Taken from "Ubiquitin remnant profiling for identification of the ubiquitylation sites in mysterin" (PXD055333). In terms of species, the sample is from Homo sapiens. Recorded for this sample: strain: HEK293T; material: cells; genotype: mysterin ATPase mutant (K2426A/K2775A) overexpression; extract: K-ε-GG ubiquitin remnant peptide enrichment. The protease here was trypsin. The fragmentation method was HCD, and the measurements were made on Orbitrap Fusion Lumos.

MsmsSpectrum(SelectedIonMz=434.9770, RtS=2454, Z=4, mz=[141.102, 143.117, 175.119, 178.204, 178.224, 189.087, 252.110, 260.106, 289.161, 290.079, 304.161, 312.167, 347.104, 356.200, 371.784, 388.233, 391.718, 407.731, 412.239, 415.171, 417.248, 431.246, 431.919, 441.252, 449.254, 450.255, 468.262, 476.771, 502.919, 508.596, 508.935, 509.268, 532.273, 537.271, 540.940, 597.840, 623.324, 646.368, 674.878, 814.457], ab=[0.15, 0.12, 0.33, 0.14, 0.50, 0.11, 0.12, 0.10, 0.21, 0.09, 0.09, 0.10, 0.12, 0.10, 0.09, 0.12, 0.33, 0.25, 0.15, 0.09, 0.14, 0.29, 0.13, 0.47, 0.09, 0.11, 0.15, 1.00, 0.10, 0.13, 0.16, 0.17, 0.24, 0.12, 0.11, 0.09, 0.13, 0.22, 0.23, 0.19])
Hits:
1. VC(+57.02)EGPK(+114.04)AVAAPRPDR 99%
Chemical formula: C72H121N25O23S | Mass error: +0.1 ppm | Share of listed intensity explained: 51% | Protein match: Cold shock domain-containing protein E1 (CSDE1, O75534) | Position in protein: 738-752 | Neutral mass: 1735.879 Da | Order not shown by the fragments: V1-C2, A10-D14
Marked peaks: 175.12 y1, 260.11 b2, 290.08 internal C(+57.02)E, 312.17 y5-17(2+), 347.10 internal C(+57.02)EG, 356.20 y6(2+), 391.72 y7(2+), 431.25 y11(3+), 441.25 y8(2+), 450.26 y12(3+), 468.26 y9-17(2+), 476.77 y9(2+), 597.84 y10(2+), 623.32 y5-17, 646.37 y11(2+), 674.88 y12(2+)